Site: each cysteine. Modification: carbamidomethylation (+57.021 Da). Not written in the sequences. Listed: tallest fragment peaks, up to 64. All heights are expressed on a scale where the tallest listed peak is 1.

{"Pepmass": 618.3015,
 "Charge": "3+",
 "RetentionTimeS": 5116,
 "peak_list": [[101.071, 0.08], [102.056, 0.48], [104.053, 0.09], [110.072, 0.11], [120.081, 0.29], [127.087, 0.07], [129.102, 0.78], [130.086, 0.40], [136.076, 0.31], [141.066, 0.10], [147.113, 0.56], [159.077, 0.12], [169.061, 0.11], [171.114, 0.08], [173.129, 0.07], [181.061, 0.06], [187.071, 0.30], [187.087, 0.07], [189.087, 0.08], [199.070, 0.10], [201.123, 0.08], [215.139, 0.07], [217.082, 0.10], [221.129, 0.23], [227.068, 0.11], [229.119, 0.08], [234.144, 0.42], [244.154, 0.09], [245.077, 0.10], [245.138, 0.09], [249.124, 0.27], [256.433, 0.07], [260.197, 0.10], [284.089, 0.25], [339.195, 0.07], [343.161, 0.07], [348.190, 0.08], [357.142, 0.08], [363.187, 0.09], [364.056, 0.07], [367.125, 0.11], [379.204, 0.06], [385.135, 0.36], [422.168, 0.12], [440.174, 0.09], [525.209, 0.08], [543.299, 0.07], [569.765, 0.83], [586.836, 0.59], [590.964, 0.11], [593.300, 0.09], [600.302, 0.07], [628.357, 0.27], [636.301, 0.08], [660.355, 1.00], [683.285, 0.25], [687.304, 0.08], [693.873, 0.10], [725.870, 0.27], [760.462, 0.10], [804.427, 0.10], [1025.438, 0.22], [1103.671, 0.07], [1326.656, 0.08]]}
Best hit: EGDTMM(ox)GQQVAKVVESK
Reliability: 0.90
Elemental formula: C75H129N21O29S2 | Share of listed intensity explained: 58% | Neutral mass: 1851.883 Da | Order not shown by the fragments: E1-G2, D3-T4, G7-V10, A11-V14
Fragment ions: y(12)^2+ (660.36) | y(1)-H2O (129.10) | y(11)^2+ (586.84) | y(1) (147.11) | a(1) (102.06) | y(2) (234.14) | y(1)-NH3 (130.09) | b(4)-H2O (385.14) | b(2) (187.07) | y(13)^2+ (725.87) | y(12)-CH4SO^2+ (628.36) | b(3)-H2O (284.09) | a(2) (159.08) | b(2)-H2O (169.06) | int DT (217.08) | int DT-H2O (199.07) | y(13)-CH4SO^2+ (693.87) | y(7) (760.46) | y(3) (363.19) | imm. M (104.05) | int VE-CO (201.12) | int VE (229.12) | imm. Q (101.07) | int DT-CO (189.09) | int VA (171.11)

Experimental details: Biological source: Homo sapiens. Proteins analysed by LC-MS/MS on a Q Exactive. Experimental condition: method: Q Exactive, LC-MS/MS. Digestion was done with trypsin. Fragmentation mode: HCD.